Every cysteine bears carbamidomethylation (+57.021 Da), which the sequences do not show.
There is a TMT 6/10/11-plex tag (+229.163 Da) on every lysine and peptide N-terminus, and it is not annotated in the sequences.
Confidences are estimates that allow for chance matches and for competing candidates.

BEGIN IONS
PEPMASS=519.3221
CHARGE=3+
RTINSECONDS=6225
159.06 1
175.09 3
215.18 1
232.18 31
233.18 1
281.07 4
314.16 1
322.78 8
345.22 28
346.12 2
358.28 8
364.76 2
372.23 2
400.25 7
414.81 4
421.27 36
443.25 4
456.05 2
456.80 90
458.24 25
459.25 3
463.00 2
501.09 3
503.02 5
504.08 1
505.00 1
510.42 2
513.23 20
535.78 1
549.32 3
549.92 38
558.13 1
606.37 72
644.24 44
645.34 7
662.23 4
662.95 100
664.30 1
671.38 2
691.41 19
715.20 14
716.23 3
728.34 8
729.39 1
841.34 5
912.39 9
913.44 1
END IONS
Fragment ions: [(175.09, "y1 +R"), (232.18, "y2 +G"), (345.22, "y3 +I"), (458.24, "y4 +I"), (644.24, "y5 +W"), (322.78, "y5²⁺"), (715.20, "y6 +A"), (358.28, "y6²⁺"), (414.81, "y7²⁺ +L"), (443.25, "y8²⁺ +G"), (501.09, "b3 +IAS"), (671.38, "b5 +GL"), (728.34, "b6 +G"), (841.34, "b7 +L"), (421.27, "b7²⁺"), (912.39, "b8 +A"), (456.80, "b8²⁺"), (549.92, "b9²⁺ +W"), (606.37, "b10²⁺ +I"), (662.95, "b11²⁺ +I"), (691.41, "b12²⁺ +G"), (513.23, "prec-H2O³⁺"), (459.25, "y4 isotope"), (645.34, "y5 isotope"), (716.23, "y6 isotope"), (729.39, "b6 isotope"), (913.44, "b8 isotope")]
Peptide: IASGLGLAWIIGR, probability 99%
Elemental formula: C70[13C]4H123N18[15N]O17; Error: -0.3 ppm; Share of listed intensity explained: 92%; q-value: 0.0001; Source protein: Glutathione S-transferase 3, mitochondrial (Mgst3, Q9CPU4); Protein positions: 85-97; Organism: Mus musculus; Residues whose order the peaks leave open: I1-S3, G4-L5

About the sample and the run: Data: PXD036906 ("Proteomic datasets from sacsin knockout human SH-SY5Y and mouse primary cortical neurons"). The sample was obtained from Mus musculus. The protease here was trypsin. Fragmentation was carried out by CID. Fragment m/z values are accurate only to about 0.5.